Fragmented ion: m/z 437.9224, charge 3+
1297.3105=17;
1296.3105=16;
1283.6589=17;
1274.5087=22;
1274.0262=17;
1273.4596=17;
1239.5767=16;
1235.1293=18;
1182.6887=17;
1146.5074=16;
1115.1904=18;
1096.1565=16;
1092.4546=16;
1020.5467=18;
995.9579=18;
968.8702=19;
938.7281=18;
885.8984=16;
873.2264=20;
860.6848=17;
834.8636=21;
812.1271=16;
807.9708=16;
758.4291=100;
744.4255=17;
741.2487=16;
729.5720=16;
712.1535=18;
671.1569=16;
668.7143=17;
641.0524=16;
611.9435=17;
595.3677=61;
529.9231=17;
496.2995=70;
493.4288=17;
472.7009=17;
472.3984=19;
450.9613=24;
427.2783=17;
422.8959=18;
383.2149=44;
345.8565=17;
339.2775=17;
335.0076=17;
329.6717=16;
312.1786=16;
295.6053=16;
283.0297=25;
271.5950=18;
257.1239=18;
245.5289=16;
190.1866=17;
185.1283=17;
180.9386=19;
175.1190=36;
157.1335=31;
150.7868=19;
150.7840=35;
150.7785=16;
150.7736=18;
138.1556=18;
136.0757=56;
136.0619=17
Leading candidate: LAAANLYVLAHR
Reliability: firm
Also possible: none
Mass error: -0.4 ppm
Matched intensity: 32%
Protein's organism: Chlamydomonas reinhardtii
Order not fixed by the main ion series: L1-A2, A3-L6
Interpreted peaks:
y1+: 175.1190
y2+: 312.1786
y3+: 383.2149
y4+: 496.2995
y5+: 595.3677
y6+: 758.4291
b2+: 185.1283
a2+: 157.1335
int AAN: 257.1239
immonium Y: 136.0757

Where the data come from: Biological source: Chlamydomonas reinhardtii. For digestion, trypsin was used. Run on Orbitrap Fusion.